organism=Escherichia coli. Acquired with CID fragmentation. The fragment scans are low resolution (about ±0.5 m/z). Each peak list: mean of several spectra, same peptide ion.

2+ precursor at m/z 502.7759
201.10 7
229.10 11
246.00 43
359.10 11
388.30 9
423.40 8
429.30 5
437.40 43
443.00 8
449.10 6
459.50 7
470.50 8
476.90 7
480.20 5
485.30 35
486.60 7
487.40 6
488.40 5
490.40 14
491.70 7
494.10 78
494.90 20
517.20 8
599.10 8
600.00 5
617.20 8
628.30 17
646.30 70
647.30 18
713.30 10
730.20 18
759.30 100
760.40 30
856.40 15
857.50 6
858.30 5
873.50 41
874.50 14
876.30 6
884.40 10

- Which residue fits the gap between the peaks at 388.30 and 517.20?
  Observed 128.90, residue mass 129.04, matched to glutamate (E).

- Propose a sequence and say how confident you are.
  MNIEELKK
ID confidence: high, 99%
Lower-ranked matches: none

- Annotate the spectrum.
  229.10  b2-NH3
246.00  b2
359.10  b3
388.30  y3
437.40  y7++
494.10  parent-H2O++
517.20  y4
599.10  b5-H2O
617.20  b5
628.30  y5-H2O
646.30  y5
647.30  y5 M+1
713.30  b6-NH3
730.20  b6
759.30  y6
760.40  y6 M+1
856.40  y7-NH3
857.50  y7-NH3 M+1
873.50  y7
874.50  y7 M+1

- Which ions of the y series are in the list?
  y3, y4, y5, y6 and y7.

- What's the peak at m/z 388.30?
  That peak, m/z 388.30, is y3: the last 3 residues (LKK), charge 1+.

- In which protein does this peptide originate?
  Protein GnsA (gnsA, P0AC92), residues 1 to 8.